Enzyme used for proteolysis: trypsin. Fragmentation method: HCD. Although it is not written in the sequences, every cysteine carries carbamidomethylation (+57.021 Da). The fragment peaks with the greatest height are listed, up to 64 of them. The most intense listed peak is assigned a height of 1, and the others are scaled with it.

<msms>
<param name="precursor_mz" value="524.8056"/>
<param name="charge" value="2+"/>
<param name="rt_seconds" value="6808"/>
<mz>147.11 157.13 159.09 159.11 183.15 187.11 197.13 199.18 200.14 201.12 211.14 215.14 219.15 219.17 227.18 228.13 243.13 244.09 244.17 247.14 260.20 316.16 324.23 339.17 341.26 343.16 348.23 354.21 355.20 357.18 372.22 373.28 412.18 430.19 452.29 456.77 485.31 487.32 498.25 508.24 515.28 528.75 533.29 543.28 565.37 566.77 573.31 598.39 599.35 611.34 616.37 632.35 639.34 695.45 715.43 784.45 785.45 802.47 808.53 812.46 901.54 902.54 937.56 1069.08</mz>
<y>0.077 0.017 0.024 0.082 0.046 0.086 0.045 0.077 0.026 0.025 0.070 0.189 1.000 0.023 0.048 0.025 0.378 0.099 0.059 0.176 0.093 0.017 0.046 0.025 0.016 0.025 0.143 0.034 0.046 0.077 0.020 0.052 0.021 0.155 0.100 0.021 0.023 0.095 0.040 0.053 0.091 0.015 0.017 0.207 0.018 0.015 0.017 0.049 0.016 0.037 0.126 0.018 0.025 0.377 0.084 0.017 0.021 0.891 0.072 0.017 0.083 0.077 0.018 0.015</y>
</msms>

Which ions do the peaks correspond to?
147.11: y1
260.20: y2
373.28: y3
487.32: y4
244.17: y4++
616.37: y5
715.43: y6
802.47: y7
901.54: y8
247.14: b2
784.45: y7-H2O
219.15: a2
159.11: internal VS-CO
187.11: internal VS
199.18: internal LL-CO
200.14: internal NL-CO
227.18: internal LL
228.13: internal NL
244.09: internal EN
339.17: internal ENL-H2O
343.16: internal VEN
357.18: internal ENL
430.19: internal SVEN

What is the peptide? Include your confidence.
#1 FVSVENLLK (secure)

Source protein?
TonB-dependent receptor (B9G79_11005, A0A1Z3N9C9, Bdellovibrio bacteriovorus), residues 333 to 341.